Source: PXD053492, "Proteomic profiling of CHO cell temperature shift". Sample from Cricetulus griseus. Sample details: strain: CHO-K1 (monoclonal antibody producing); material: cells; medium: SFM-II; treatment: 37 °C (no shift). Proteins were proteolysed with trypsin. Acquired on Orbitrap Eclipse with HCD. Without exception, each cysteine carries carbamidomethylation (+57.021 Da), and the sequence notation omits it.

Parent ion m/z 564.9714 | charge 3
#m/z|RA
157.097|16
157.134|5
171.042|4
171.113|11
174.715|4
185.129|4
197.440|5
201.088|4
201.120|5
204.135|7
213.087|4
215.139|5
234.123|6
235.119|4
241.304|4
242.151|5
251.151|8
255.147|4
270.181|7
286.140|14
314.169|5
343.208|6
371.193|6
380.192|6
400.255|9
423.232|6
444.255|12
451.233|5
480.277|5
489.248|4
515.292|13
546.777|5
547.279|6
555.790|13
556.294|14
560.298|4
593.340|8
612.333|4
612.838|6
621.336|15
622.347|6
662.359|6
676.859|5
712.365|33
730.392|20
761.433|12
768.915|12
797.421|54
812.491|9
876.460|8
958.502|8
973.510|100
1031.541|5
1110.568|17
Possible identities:
* VGLAELHPDVFATAPR - 99%
Modifications: none
Chemical formula: C77H121N21O22
Error: -4.2 ppm
Intensity explained: 74%
Cleavages seen: 13 of 15
Measured neutral mass: 1691.892 Da
Annotation:
343.208 → y3
444.255 → y4
515.292 → y5
662.359 → y6
761.433 → y7
876.460 → y8
973.510 → y9
1110.568 → y10
555.790 → y10^2+
612.333 → y11^2+
676.859 → y12^2+
712.365 → y13^2+
768.915 → y14^2+
797.421 → y15^2+
157.097 → b2
270.181 → b3
1031.541 → b10
255.147 → y2-NH3
546.777 → y10-H2O^2+
547.279 → y10-NH3^2+
157.134 → internal LA-CO
171.113 → internal GL
185.129 → internal LA
201.088 → internal AE
213.087 → internal PD
235.119 → internal HP
242.151 → internal GLA
251.151 → internal LH
314.169 → internal LAE
371.193 → internal GLAE
380.192 → internal ELH
451.233 → internal AELH
556.294 → y10^2+ isotope
612.838 → y11^2+ isotope